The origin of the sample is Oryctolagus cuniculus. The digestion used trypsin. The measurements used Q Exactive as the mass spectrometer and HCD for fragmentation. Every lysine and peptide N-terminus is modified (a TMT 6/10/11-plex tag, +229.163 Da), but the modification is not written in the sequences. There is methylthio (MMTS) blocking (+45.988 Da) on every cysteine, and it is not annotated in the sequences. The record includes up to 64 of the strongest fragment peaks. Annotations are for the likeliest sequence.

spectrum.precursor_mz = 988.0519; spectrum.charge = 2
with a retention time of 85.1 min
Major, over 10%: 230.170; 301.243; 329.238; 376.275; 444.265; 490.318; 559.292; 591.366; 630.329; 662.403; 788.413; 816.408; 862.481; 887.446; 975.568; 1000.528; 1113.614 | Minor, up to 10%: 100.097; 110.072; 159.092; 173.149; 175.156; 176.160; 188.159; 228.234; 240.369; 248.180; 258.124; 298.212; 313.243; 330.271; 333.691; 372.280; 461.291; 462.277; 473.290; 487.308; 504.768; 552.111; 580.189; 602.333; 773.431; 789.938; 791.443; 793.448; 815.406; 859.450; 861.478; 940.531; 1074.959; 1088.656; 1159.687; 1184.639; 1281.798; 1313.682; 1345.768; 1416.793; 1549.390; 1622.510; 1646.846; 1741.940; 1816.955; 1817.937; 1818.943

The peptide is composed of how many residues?
Number of residues: 14.

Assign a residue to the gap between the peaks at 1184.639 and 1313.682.
Observed 129.043, residue mass 129.043, matched to glutamate (E).

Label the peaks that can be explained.
159.092,imm W
230.170,whole tag
258.124,internal AW
298.212,internal ALL
301.243,a1
329.238,b1
376.275,y1
444.265,b2
473.290,y2-NH3
490.318,y2
559.292,b3
591.366,y3
602.333,a4
630.329,b4
662.403,y4
773.431,y5-H2O
788.413,a5
791.443,y5
816.408,b5
859.450,a6
862.481,y6
887.446,b6
975.568,y7
1000.528,b7
1088.656,y8
1113.614,b8
1159.687,y9
1184.639,b9
1313.682,b10
1345.768,y10
1416.793,y11
1646.846,y13

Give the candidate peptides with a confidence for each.
VDDAWALLAEATNK
Reliability: secure

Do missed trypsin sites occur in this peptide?
Count: 0.

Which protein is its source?
Laminin subunit alpha-2 (LAMA2, G1SX80), residues 1787 to 1800.

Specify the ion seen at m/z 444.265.
The identity of the m/z 444.265 peak is b2: the first 2 residues (VD), charge 1+.